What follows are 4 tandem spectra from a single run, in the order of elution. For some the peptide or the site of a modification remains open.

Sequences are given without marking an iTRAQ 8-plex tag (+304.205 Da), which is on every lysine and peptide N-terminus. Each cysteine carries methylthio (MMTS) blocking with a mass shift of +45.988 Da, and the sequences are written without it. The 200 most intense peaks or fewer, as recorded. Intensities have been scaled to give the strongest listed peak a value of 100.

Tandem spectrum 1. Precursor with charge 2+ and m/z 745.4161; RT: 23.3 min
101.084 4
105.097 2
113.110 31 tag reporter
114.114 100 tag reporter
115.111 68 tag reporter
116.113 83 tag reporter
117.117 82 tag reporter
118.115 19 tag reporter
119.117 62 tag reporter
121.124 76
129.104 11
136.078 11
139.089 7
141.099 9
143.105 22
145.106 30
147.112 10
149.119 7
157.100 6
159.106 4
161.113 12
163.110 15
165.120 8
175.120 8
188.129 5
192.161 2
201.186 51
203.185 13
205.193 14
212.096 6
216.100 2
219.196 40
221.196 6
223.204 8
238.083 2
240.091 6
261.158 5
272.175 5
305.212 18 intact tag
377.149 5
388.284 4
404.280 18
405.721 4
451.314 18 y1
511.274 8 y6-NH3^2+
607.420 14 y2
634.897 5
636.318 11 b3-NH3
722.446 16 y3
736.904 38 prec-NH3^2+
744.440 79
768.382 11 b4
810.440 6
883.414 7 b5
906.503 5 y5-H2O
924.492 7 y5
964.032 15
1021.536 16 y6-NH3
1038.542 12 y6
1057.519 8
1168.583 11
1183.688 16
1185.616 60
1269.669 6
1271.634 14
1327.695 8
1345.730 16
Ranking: {"FNSDDRK": "likely, 80%", "anything else": "unlikely, 20%"}

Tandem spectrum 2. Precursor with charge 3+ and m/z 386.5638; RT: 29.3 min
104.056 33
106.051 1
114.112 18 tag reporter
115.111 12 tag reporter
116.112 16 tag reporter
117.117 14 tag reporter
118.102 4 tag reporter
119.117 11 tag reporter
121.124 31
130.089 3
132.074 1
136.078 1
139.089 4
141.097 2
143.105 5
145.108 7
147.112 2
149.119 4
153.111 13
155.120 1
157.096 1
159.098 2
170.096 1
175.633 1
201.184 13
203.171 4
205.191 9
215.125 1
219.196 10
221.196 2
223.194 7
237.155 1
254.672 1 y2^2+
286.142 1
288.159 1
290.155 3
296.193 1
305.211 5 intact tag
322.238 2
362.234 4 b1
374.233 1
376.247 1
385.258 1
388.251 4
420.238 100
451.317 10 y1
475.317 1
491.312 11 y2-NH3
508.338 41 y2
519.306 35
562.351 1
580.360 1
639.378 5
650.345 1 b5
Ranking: {"GSGGSGK": "unlikely, 30%", "anything else": "likely, 70%"}

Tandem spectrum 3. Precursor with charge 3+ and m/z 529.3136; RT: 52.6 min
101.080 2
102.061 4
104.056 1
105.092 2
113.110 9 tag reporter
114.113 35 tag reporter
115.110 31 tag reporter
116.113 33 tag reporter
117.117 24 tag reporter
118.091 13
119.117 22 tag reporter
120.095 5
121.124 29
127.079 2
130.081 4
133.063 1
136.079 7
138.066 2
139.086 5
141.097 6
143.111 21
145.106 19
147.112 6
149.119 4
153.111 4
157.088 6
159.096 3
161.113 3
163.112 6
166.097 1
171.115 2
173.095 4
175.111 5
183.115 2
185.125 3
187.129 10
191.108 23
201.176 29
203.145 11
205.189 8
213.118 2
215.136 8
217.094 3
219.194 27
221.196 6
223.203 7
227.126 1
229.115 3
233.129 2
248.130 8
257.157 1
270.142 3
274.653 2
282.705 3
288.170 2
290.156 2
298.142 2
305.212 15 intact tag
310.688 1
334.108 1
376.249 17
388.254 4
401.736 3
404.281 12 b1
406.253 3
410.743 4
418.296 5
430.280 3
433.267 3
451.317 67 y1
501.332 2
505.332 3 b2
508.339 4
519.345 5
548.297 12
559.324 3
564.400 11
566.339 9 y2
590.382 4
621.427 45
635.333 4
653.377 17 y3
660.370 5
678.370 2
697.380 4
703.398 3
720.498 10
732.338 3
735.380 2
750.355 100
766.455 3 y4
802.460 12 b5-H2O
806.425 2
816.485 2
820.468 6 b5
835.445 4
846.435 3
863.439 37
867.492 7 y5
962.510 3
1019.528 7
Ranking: {"VTDVTLSDK": "probable, 95%"}
Share of listed intensity explained: 32% | Bond coverage: 7 of 8

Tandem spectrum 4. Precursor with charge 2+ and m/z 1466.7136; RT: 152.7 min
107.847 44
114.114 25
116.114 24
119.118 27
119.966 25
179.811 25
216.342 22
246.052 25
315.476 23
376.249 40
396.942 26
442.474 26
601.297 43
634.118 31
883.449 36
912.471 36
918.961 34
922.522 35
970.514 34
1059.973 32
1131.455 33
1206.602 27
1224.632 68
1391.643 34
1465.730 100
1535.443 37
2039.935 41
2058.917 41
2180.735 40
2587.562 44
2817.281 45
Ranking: no peptide assigned

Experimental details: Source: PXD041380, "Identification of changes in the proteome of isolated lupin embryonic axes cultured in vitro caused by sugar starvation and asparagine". The study covers Lupinus albus and Lupinus mutabilis. Sample details: material: embryonic axes; time: 96 h in vitro culture; medium: Heller medium. Peptides were generated by digestion with trypsin. The instrument used was Q Exactive.